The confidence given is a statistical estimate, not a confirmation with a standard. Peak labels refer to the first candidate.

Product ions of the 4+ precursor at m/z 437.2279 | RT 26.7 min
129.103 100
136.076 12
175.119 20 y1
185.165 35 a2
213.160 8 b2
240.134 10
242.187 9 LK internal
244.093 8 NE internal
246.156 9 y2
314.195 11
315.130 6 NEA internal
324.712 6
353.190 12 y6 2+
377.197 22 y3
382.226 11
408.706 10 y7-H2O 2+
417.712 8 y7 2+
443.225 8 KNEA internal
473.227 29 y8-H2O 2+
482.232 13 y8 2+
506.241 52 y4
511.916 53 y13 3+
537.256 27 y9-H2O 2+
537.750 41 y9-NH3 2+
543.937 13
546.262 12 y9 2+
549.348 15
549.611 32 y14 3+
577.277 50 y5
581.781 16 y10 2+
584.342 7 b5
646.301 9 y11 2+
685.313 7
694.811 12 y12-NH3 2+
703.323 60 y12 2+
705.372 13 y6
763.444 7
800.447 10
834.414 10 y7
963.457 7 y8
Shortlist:
- VLKNEAQEEKAEMAR (0.99)
Precursor mass error: +2.7 ppm | Intensity explained: 75% | Bonds covered: 14 of 14 | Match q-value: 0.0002 | Precursor neutral mass: 1744.882 Da | Order not fixed by the main ion series: none

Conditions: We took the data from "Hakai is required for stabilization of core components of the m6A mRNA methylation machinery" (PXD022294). The sample under study is from Drosophila melanogaster. The sample: strain: S2R+; material: cells; silac mix: Hakai knockdown (heavy) vs lacZ control knockdown (light), forward. Proteolytic enzyme: trypsin. Instrument used: Q Exactive Plus. Fragmentation used: HCD.